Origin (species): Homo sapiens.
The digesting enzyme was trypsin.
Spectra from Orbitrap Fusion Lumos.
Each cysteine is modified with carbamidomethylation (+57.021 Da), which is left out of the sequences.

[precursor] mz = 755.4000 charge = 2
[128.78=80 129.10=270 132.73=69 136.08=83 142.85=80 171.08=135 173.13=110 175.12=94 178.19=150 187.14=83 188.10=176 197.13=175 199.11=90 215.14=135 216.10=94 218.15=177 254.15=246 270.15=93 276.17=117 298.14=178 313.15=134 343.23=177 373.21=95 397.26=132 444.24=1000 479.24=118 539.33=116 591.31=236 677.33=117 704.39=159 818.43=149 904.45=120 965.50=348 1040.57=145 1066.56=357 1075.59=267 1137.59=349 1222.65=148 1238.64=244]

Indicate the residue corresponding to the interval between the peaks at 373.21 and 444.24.
The separation is 71.03, consistent with alanine (A) at residue mass 71.04.

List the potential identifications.
ASLTATFNLFPEAK
Certainty: 0.99

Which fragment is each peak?
* 129.10 = y1-H2O+
* 187.14 = int. LT-CO
* 197.13 = int. LT-H2O
* 215.14 = int. LT
* 218.15 = y2+
* 254.15 = b3-H2O+
* 298.14 = int. PEA
* 373.21 = b4+
* 444.24 = b5+
* 591.31 = y5+
* 704.39 = y6+
* 818.43 = y7+
* 965.50 = y8+
* 1066.56 = b10+
* 1137.59 = y10+
* 1238.64 = y11+

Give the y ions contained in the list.
y2, y5, y6, y7, y8, y10 and y11.